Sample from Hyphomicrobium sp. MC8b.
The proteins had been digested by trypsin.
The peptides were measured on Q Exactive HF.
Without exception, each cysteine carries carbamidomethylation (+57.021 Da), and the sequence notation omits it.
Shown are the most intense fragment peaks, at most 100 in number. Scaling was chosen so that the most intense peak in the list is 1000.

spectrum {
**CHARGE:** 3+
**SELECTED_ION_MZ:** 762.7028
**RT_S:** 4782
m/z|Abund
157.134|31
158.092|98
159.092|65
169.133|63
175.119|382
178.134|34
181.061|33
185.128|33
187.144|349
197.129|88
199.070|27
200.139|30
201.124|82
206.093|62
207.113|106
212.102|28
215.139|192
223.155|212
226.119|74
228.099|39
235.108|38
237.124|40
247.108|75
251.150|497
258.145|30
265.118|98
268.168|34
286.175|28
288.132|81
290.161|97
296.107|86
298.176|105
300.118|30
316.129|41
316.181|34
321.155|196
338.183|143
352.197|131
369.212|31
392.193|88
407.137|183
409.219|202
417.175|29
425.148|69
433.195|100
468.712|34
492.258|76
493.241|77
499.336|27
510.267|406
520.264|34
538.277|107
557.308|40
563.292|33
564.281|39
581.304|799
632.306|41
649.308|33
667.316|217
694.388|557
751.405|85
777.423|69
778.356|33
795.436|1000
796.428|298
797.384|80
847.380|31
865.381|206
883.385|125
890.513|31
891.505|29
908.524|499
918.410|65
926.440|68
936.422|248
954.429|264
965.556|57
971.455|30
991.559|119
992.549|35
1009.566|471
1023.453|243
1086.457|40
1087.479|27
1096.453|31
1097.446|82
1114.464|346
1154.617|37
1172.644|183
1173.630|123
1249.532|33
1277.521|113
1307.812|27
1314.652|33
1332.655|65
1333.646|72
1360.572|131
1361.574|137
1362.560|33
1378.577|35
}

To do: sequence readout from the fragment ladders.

For the precursor at m/z 762.7028 in charge state 3+, the neutral mass is 2285.087 Da.

Take water plus a proton (19.018) as the start and read the y series from the C-terminus:
y1 175.119: +156.101 = R
y2 338.183: +163.064 = Y
y3 409.219: +71.036 = A
y4 510.267: +101.048 = T
y5 581.304: +71.037 = A
y6 694.388: +113.084 = L/I
y7 795.436: +101.048 = T
y8 908.524: +113.088 = L/I
y9 1009.566: +101.042 = T
y10 1172.644: +163.078 = Y
y11 1332.655: +160.011 = C(+57.02)
Spacing between the final y ion and MH+: 953.44 = a stretch that the mass alone does not identify

b series | from N-terminus | start H+ (1.007):
b2 251.150: +250.143 = perhaps H + L/I (order unknown)
b3 352.197: +101.047 = T
b4 538.277: +186.080 = W
b5 667.316: +129.039 = E
b7 883.385: +216.069 = perhaps D + T, or E + S (order unknown)
b8 954.429: +71.044 = A
b9 1114.464: +160.035 = C(+57.02)
b10 1277.521: +163.057 = Y
b11 1378.577: +101.056 = T

Putting the steps together: {250.143}TWE{216.069}ACYTLTLATAYR. This is not a full sequence. I and L are not distinguished.

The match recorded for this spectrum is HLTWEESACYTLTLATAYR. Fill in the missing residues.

250.143 = HL (calculated 250.143)
216.069 = ES (calculated 216.075)
Peptide mass: 2285.079 Da (calculated).

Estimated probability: 0.99
Peak labels:
| m/z | ion |
|---|---|
| 157.134 | internal-LA-CO |
| 158.092 | y1-NH3+ |
| 159.092 | Imm-W |
| 175.119 | y1+ |
| 185.128 | internal-LA |
| 187.144 | internal-LT-CO |
| 197.129 | internal-LT-H2O |
| 207.113 | internal-AY-CO |
| 215.139 | internal-LT |
| 223.155 | a2+ |
| 235.108 | internal-AY |
| 237.124 | internal-YT-CO |
| 247.108 | internal-YT-H2O |
| 251.150 | b2+ |
| 265.118 | internal-YT |
| 286.175 | internal-TLA |
| 288.132 | internal-TW |
| 316.129 | internal-WE |
| 321.155 | y2-NH3+ |
| 338.183 | y2+ |
| 352.197 | b3+ |
| 392.193 | y3-NH3+ |
| 407.137 | internal-CYT-H2O |
| 409.219 | y3+ |
| 417.175 | internal-TWE |
| 425.148 | internal-CYT |
| 433.195 | b7-H2O++ |
| 468.712 | b8-H2O++ |
| 492.258 | y4-H2O+ |
| 493.241 | y4-NH3+ |
| 510.267 | y4+ |
| 520.264 | b4-H2O+ |
| 538.277 | b4+ |
| 563.292 | y5-H2O+ |
| 564.281 | y5-NH3+ |
| 581.304 | y5+ |
| 649.308 | b5-H2O+ |
| 667.316 | b5+ |
| 694.388 | y6+ |
| 777.423 | y7-H2O+ |
| 778.356 | b6-H2O+ |
| 795.436 | y7+ |
| 865.381 | b7-H2O+ |
| 883.385 | b7+ |
| 890.513 | y8-H2O+ |
| 908.524 | y8+ |
| 926.440 | a8+ |
| 936.422 | b8-H2O+ |
| 954.429 | b8+ |
| 991.559 | y9-H2O+ |
| 992.549 | y9-NH3+ |
| 1009.566 | y9+ |
| 1096.453 | b9-H2O+ |
| 1114.464 | b9+ |
| 1154.617 | y10-H2O+ |
| 1172.644 | y10+ |
| 1249.532 | a10+ |
| 1277.521 | b10+ |
| 1314.652 | y11-H2O+ |
| 1332.655 | y11+ |
| 1360.572 | b11-H2O+ |
| 1361.574 | b11-H2O+ isotope |
| 1378.577 | b11+ |